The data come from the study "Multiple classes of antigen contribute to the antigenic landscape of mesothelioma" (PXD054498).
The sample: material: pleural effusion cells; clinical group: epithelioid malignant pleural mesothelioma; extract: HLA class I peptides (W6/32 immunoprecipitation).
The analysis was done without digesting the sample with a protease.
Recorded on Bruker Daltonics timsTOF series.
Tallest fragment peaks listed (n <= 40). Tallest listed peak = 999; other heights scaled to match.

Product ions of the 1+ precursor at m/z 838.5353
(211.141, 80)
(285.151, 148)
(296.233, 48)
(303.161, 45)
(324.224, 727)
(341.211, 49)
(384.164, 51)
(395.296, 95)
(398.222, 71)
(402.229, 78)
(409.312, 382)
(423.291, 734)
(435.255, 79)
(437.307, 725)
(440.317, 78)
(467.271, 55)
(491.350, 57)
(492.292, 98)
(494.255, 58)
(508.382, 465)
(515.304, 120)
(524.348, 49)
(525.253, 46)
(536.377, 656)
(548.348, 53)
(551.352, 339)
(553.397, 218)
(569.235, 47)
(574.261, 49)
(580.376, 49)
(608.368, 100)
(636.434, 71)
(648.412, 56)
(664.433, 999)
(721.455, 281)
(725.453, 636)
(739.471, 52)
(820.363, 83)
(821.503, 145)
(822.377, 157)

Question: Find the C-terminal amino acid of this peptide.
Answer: Valine, i.e. V.

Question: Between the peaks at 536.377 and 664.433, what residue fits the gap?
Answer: Observed difference: 128.056. Matching residue: glutamine (Q). Residue mass: 128.059.

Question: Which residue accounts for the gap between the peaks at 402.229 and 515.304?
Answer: Here the gap is 113.075, a match for leucine or isoleucine (L/I) with its residue mass of 113.084.

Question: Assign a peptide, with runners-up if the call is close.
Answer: IPLLVQGV
How sure: 0.99

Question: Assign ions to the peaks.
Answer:
211.141,b2
285.151,y3-H2O
296.233,a3
303.161,y3
324.224,b3
341.211,int(LVQ)
402.229,y4
409.312,a4
423.291,int(PLLV)
437.307,b4
508.382,a5
515.304,y5
536.377,b5
551.352,int(PLLVQ)
608.368,int(PLLVQG)
636.434,a6
664.433,b6
721.455,b7
725.453,y7
821.503,p-NH3

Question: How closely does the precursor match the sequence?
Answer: Error -5.2 ppm vs. calculated m/z 838.5397.

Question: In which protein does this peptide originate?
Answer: Talin-1 (TLN1, Q9Y490), residues 963 to 970.

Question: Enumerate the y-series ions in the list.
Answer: y3, y4, y5 and y7.